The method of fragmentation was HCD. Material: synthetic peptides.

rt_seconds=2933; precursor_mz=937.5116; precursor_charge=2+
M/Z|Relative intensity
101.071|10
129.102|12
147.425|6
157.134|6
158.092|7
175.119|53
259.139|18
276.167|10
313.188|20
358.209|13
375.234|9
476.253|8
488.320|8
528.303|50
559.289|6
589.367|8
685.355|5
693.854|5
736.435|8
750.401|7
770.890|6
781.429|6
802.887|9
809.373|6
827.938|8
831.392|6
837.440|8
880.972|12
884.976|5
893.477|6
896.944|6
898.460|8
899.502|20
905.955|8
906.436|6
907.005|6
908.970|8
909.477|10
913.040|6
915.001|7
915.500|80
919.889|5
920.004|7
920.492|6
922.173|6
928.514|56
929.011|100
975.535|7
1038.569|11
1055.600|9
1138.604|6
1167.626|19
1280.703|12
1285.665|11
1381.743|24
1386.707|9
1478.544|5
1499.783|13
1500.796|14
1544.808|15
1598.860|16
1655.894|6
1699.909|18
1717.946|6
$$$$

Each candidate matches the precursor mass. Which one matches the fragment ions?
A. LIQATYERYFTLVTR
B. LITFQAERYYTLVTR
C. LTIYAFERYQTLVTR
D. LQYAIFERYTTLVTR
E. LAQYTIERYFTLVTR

Choose E, LAQYTIERYFTLVTR.

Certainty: 99%
Interpreted peaks: 929.01: precursor-H2O 2+ iso1 | 928.51: precursor-H2O 2+ | 175.12: y1 | 528.30: y8 2+ | 1381.74: y11-NH3 | 313.19: b3 | 899.50: y7 | 1167.63: y9-NH3 | 1699.91: b14 | 259.14: y2-NH3 | 1598.86: b13 | 1544.81: y12-NH3 | 1500.80: b12 iso1 | 358.21: y3-NH3 | 1499.78: b12 | 880.97: y14 2+ | 1280.70: y10-NH3 | 1038.57: y8-NH3 | 1285.67: b10 | 101.07: Imm-Q | 276.17: y2 | 1055.60: y8 | 1386.71: b11 | 375.23: y3 | 476.25: b4 | 488.32: y4 | 736.44: y6 | 589.37: y5 | 975.54: b8 | 750.40: b12 2+ | 158.09: y1-NH3 | 559.29: b5-H2O | 157.13: a2 | 781.43: y12 2+ | 693.85: b11 2+